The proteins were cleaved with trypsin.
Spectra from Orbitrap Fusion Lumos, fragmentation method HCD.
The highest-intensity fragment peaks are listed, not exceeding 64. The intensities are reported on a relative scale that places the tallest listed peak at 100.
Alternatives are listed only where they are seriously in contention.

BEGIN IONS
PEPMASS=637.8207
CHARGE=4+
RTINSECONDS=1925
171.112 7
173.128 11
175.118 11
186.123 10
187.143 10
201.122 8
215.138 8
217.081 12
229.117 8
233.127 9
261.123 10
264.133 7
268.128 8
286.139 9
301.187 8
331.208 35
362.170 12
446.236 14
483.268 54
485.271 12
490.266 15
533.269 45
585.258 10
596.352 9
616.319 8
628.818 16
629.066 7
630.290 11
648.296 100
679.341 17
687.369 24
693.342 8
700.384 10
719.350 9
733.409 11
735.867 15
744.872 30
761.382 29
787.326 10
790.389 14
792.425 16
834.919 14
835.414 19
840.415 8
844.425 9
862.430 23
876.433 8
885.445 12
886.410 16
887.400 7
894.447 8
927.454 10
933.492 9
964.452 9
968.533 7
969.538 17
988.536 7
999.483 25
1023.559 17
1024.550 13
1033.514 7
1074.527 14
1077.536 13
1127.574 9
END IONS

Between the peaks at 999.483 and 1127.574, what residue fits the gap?
The distance between the peaks is 128.091, which fits the residue mass of lysine (K), 128.095.

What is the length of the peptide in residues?
24 residues in total.

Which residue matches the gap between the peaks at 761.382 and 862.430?
Subtraction gives 101.048, which matches the residue mass of threonine (T) (101.048).

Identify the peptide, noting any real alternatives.
1) GKDGQGEDVIKPYTPTTLDSDVGR - 99%

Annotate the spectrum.
175.118 is y1; 331.208 is y3; 446.236 is y4; 533.269 is y5; 648.296 is y6; 761.382 is y7; 862.430 is y8; 186.123 is b2; 787.326 is b8; 999.483 is b10; 1127.574 is b11; 744.872 is b14^2+; 894.447 is b17^2+; 630.290 is y6-H2O; 844.425 is y8-H2O; 735.867 is b14-H2O^2+; 834.919 is b16-H2O^2+; 835.414 is b16-NH3^2+; 885.445 is b17-H2O^2+; 187.143 is internal TL-CO; 201.122 is internal LD-CO; 215.138 is internal TL; 229.117 is internal LD; 233.127 is internal PY-CO; 261.123 is internal PY; 362.170 is internal PYT; 490.266 is internal KPYT